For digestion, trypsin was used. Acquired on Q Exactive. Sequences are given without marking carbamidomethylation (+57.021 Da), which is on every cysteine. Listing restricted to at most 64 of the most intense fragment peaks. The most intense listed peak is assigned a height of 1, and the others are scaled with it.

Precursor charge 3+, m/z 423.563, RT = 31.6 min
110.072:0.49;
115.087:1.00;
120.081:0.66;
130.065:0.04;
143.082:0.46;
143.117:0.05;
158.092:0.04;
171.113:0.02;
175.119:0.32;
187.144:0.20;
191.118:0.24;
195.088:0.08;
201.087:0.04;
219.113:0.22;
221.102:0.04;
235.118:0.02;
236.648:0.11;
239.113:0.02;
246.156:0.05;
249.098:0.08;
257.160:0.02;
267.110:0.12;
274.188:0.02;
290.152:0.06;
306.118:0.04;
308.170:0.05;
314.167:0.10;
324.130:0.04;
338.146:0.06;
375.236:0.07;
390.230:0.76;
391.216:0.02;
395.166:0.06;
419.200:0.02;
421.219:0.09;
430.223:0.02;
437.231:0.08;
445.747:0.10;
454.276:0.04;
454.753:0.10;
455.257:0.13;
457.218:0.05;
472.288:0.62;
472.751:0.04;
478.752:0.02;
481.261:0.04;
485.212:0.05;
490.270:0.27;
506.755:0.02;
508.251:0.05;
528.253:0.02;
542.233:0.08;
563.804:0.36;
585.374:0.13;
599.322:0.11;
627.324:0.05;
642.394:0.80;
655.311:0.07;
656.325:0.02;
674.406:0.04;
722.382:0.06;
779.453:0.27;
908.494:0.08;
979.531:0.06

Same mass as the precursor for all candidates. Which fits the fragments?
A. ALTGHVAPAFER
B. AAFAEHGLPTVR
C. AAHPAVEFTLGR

B: AAFAEHGLPTVR.

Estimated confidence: confident
Peak identities: y1+ = 175.119, y2+ = 274.188, y3+ = 375.236, y4+ = 472.288, y4++ = 236.648, y5+ = 585.374, y6+ = 642.394, y7+ = 779.453, y7++ = 390.230, y8+ = 908.494, y8++ = 454.753, y9+ = 979.531, y9++ = 490.270, y10++ = 563.804, y11++ = 599.322, b2+ = 143.082, b3+ = 290.152, y1-NH3+ = 158.092, y2-NH3+ = 257.160, y4-H2O+ = 454.276, y4-NH3+ = 455.257, y8-H2O++ = 445.747, y9-H2O++ = 481.261, a2+ = 115.087, int(GL-CO) = 143.117, int(GL) = 171.113, int(AF-CO) = 191.118, int(HG) = 195.088, int(AE) = 201.087, int(AF) = 219.113, int(EH-CO) = 239.113, int(EH-H2O) = 249.098, int(EH) = 267.110, int(EHG-H2O) = 306.118, int(HGL) = 308.170, int(EHG) = 324.130, int(AEH) = 338.146, int(AEHG) = 395.166, int(FAEH) = 485.212, imm(H) = 110.072, imm(F) = 120.081